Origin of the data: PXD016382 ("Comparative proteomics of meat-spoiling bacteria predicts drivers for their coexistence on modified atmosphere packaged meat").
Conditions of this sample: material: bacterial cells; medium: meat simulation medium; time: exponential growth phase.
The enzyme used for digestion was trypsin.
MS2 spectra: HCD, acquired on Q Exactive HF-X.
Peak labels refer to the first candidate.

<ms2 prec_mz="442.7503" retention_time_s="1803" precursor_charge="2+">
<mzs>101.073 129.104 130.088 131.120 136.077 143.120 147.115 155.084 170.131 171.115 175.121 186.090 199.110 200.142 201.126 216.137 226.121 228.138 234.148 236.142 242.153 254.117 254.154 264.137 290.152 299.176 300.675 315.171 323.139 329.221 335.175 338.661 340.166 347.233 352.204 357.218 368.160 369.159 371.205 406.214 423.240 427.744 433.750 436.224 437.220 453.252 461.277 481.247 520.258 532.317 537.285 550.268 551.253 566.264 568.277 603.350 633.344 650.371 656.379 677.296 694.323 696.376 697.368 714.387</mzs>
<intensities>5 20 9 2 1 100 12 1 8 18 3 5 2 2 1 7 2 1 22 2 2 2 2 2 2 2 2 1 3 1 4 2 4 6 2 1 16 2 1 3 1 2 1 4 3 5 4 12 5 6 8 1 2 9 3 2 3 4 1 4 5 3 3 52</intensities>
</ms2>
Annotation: 147.115 [y1], 234.148 [y2], 347.233 [y3], 461.277 [y4], 532.317 [y5], 603.350 [y6], 714.387 [y7], 171.115 [b2], 129.104 [y1-H2O], 130.088 [y1-NH3], 216.137 [y2-H2O], 329.221 [y3-H2O], 696.376 [y7-H2O], 264.137 [b3-H2O], 335.175 [b4-H2O], 406.214 [b5-H2O], 520.258 [b6-H2O], 633.344 [b7-H2O], 143.120 [a2], 254.154 [a3], 433.750 [parent-H2O²⁺], 186.090 [int(AN)], 200.142 [int(NI-CO)], 201.126 [int(IS)], 228.138 [int(NI)], 254.117 [int(Q(-17.03)AA)], 299.176 [int(ANI)], 315.171 [int(NIS)], 368.160 [int(Q(-17.03)AAN)]
Candidate: GLQ(-17.03)AANISK
Chance of being right: 0.75